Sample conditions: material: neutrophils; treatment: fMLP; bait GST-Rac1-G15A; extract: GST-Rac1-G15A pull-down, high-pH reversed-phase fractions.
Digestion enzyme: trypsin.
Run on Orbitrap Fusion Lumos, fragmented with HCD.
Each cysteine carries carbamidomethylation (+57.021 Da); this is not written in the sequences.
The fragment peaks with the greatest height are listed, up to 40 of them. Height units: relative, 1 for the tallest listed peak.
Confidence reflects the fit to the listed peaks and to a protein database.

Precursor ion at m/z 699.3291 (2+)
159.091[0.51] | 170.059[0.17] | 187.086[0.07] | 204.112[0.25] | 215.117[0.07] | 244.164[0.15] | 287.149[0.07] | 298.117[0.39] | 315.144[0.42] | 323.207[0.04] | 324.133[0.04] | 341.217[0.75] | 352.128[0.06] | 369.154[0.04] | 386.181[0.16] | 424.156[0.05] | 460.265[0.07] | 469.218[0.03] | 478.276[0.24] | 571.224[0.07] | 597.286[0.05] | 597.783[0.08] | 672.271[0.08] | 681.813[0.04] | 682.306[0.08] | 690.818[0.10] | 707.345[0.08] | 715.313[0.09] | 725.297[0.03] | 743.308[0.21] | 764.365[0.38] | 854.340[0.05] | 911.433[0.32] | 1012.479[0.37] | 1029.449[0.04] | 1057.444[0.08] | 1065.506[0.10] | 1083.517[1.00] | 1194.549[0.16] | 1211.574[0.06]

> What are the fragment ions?
159.091 [immonium W]; 244.164 [y_2]; 287.149 [a_2]; 298.117 [b_2-NH3]; 315.144 [b_2]; 323.207 [y_3-H2O]; 341.217 [y_3]; 369.154 [b_3-NH3]; 386.181 [b_3]; 460.265 [y_4-H2O]; 469.218 [b_4-H2O]; 478.276 [y_4]; 597.286 [y_12-H2O 2+]; 597.783 [y_12-NH3 2+]; 690.818 [precursor-NH3 2+]; 707.345 [y_7]; 764.365 [y_8]; 911.433 [y_9]; 1012.479 [y_10]; 1029.449 [a_10]; 1057.444 [b_10]; 1065.506 [y_11-H2O]; 1083.517 [y_11]; 1194.549 [y_12-NH3]; 1211.574 [y_12]

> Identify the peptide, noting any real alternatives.
- WQATFGGGDHPPK, 99%

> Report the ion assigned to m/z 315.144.
What appears at m/z 315.144 is b_2, namely the first 2 residues (WQ), charge 1+.